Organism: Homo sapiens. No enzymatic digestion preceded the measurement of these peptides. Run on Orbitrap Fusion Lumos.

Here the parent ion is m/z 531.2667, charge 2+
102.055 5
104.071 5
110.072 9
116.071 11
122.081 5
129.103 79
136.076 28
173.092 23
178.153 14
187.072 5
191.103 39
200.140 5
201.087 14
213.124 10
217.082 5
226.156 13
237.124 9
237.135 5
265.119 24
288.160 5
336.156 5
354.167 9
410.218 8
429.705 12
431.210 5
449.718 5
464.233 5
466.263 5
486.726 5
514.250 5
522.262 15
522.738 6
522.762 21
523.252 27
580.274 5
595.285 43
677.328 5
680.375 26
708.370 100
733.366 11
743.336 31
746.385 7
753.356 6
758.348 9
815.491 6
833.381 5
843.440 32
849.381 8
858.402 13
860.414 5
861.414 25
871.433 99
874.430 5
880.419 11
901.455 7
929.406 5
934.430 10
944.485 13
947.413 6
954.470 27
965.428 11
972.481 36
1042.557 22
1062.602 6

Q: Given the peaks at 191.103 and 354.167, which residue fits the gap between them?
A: The interval measures 163.064 and matches tyrosine (Y), residue mass 163.063.

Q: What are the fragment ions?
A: 191.103: y2, 354.167: y3, 595.285: b5, 708.370: b6, 871.433: b7, 972.481: b8, 173.092: y2-H2O, 336.156: y3-H2O, 954.470: b8-H2O, 680.375: a6, 843.440: a7, 944.485: a8, 522.262: p-H2O^2+, 237.124: int. YT-CO, 265.119: int. YT, 102.055: imm E, 110.072: imm H, 136.076: imm Y

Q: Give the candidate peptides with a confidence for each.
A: KEEHAIYTA
ID confidence: near certain, 99%
Could also be: none close